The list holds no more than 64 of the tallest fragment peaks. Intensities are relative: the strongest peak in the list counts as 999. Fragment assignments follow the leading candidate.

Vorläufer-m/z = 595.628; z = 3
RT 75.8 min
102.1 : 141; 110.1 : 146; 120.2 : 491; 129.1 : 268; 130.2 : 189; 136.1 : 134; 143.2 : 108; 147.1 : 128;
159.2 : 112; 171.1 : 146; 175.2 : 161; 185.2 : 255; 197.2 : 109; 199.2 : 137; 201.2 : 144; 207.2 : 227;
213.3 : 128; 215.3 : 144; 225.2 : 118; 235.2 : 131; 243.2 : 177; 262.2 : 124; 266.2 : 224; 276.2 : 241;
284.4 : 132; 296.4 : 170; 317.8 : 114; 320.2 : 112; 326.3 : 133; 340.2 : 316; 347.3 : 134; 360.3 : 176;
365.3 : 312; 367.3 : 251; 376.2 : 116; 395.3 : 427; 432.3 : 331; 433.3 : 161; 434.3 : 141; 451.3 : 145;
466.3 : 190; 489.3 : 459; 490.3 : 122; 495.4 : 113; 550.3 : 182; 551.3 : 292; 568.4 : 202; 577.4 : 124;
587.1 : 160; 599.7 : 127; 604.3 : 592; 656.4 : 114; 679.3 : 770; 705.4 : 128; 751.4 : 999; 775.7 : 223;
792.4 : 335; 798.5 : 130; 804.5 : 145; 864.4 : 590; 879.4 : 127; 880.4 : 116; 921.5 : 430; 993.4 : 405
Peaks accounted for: y1 175.2; y3 360.3; y4 489.3; y5 604.3; y6 751.4; y6++ 376.2; y7 864.4; y8 993.4; b2 266.2; b3 365.3; b4 551.3; b4++ 276.2; b5 679.3; b5++ 340.2; b6 792.4; b7 921.5; immonium H 110.1; immonium F 120.2; immonium W 159.2; y4 isotope 490.3
Sequence: HQVWQIEIFDEQGR, 0.99
Formula: C80H117N23O24
Calculated monoisotopic mass: 1783.8642 Da
Explained intensity: 51%
Bond coverage: 11 of 13
Stretches of unproven order: H1-Q2, Q12-G13

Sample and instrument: The material is from Salmonella phage SPN3US. Sample conditions: material: cells; medium: M9CA medium with glucose. Proteins were cut into peptides with trypsin. Spectrometer: Orbitrap Fusion Lumos. Low-resolution MS/MS; allow 0.5 m/z on fragment masses.